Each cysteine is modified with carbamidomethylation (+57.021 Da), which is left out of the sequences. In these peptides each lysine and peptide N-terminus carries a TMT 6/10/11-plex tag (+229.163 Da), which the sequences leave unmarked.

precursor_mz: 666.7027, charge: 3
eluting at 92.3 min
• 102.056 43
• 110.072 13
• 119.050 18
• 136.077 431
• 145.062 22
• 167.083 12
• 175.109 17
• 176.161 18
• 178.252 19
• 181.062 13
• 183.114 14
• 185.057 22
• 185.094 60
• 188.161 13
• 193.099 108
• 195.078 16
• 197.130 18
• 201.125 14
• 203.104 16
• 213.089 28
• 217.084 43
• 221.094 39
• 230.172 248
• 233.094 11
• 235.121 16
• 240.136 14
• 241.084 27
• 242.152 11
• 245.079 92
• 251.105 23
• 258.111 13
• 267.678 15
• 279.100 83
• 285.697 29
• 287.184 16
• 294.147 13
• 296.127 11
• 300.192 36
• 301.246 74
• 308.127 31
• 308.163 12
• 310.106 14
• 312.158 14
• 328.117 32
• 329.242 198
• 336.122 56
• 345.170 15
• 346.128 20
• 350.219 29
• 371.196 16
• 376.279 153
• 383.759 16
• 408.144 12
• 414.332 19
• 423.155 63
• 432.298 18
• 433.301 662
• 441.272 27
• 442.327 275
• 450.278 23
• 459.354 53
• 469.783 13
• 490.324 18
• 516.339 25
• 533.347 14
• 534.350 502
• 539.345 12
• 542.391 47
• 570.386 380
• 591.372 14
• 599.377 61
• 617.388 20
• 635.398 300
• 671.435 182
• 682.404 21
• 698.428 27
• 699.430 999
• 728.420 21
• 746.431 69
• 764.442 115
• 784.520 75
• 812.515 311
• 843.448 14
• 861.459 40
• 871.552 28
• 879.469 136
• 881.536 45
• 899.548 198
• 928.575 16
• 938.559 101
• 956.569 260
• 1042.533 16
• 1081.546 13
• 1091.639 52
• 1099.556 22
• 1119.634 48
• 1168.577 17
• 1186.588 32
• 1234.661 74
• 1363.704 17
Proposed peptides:
#1 VLQEISGYDETTGK (0.99)
Molecular formula: C82[13C]8H146N18[15N]2O30 | Theoretical neutral mass: 1997.0723 Da | Error: +7.0 ppm | Backbone bonds with an ion: 13 of 13 | Protein match: Formate dehydrogenase, alpha subunit (Dhaf_4271, B8FUK6) | Neutral mass: 1997.086 Da | Residues the ladder does not order: none
Labelled peaks: 699.43: b4, 433.30: y2, 534.35: y3, 136.08: Imm-Y, 570.39: b3, 812.52: b5, 635.40: y4, 442.33: b2, 956.57: b7, 230.17: whole tag, 899.55: b6, 329.24: b1, 671.44: a4, 376.28: y1, 879.47: y6, 764.44: y5, 193.10: GY-CO internal, 938.56: b7-H2O, 245.08: DE internal, 279.10: YD internal, 784.52: a5, 301.25: a1, 1234.66: b9, 746.43: y5-H2O, 423.16: SGYD internal, 185.09: TT-H2O internal, 336.12: GYD internal, 1091.64: a8, 1119.63: b8, 542.39: a3, 881.54: b6-H2O, 217.08: DE-CO internal, 102.06: Imm-E, 861.46: y6-H2O, 221.09: GY internal, 328.12: DET-H2O internal, 1186.59: y9, 308.13: SGY internal, 871.55: a6, 516.34: y3-H2O, 251.11: YD-CO internal, 1099.56: y8, 145.06: SG internal, 682.40: b4-NH3, 617.39: y4-H2O, 346.13: DET internal, 414.33: a2, 175.11: TT-CO internal, 1363.70: b10, 1168.58: y9-H2O, 371.20: LQE internal, 1042.53: y7, 203.10: TT internal, 928.58: a7, 267.68: y3++, 201.13: IS internal, 183.11: IS-H2O internal, 1081.55: y8-H2O, 258.11: QE internal, 408.14: YDE internal, 242.15: LQ internal

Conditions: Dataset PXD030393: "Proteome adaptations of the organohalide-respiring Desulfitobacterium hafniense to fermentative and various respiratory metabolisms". Taxon: Desulfitobacterium hafniense DCB-2. Experimental condition: strain: DCB-2; material: cells; extract: OFF-Gel peptide fraction; fraction: 01. Digestion protease: trypsin. These are HCD spectra acquired on Orbitrap Fusion Lumos.